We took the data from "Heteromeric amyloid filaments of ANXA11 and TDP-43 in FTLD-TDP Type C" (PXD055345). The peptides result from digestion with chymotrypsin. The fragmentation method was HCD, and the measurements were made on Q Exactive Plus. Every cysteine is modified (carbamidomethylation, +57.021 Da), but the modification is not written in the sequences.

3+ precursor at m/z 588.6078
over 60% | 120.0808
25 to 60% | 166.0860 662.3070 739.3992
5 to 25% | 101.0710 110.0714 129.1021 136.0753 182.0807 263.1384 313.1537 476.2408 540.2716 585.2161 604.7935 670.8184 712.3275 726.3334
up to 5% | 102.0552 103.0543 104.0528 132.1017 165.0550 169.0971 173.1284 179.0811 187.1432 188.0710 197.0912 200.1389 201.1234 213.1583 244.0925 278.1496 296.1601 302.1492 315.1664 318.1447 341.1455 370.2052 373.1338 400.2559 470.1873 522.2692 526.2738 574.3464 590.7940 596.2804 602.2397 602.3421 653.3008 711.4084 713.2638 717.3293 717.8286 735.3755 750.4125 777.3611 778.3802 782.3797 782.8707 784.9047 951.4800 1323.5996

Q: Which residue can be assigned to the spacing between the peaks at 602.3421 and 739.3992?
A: The residue matching the gap of 137.0571 is histidine (H), residue mass 137.0589.

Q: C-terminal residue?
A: F = phenylalanine.

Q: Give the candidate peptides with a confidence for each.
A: ARLNFHPDQEDQFF
Match confidence: confident

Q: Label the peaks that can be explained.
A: 101.0710 is imm. Q, 102.0552 is imm. E, 110.0714 is imm. H, 120.0808 is imm. F, 166.0860 is y1, 244.0925 is int. DQ, 313.1537 is y2, 341.1455 is int. PDQ, 370.2052 is b6^2, 373.1338 is int. DQE, 470.1873 is int. PDQE, 476.2408 is b8^2, 540.2716 is b9^2, 574.3464 is a5, 585.2161 is int. PDQED, 596.2804 is b10-NH3^2, 602.3421 is b5, 604.7935 is b10^2, 653.3008 is b11-H2O^2, 662.3070 is b11^2, 711.4084 is a6, 717.3293 is b12-H2O^2, 717.8286 is b12-NH3^2, 726.3334 is b12^2, 739.3992 is b6, 951.4800 is b8, 1323.5996 is b11